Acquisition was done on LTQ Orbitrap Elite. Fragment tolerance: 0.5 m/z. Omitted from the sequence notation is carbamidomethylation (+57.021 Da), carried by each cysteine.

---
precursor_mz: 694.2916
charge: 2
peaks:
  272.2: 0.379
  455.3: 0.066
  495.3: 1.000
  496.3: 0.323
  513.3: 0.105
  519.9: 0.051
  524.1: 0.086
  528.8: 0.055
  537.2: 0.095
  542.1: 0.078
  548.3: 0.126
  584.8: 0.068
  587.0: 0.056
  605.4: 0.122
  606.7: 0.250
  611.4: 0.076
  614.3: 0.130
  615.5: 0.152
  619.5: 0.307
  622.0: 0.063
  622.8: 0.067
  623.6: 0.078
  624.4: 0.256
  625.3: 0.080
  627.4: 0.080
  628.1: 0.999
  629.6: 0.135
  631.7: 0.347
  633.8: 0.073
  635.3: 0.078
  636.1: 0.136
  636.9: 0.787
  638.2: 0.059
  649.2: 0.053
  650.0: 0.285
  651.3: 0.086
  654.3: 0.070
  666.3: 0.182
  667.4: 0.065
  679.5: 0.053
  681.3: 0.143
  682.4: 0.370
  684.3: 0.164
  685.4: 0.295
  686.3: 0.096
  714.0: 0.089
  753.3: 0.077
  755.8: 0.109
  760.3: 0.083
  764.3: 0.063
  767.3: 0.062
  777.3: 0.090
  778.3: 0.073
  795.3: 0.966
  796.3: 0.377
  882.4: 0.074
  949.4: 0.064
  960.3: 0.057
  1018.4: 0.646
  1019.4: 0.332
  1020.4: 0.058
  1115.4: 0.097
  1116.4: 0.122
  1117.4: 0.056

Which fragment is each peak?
[(272.2, "y2 +PR"), (537.2, "b5"), (666.3, "b6 +E"), (795.3, "b7 +E"), (949.4, "b9 +PG"), (1116.4, "b10 +S[Phospho]"), (495.3, "y5-98"), (624.4, "y6-98"), (753.3, "y7-98"), (882.4, "y8-98"), (519.9, "y9-98^2"), (548.3, "y10-98^2"), (649.2, "b6-17"), (777.3, "b7-18"), (1018.4, "b10-98"), (1115.4, "b11-98"), (767.3, "a7"), (685.4, "precursor-18^2"), (625.3, "y6-98 13C"), (667.4, "b6 13C"), (796.3, "b7 13C"), (1019.4, "b10-98 13C"), (1117.4, "b10 13C")]

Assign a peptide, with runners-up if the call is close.
* GHGREEEPGS[Phospho]PR, secure, 99%

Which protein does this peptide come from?
Tumor suppressor candidate gene 1 protein homolog (Tusc1, Q673H1), residues 137 to 148.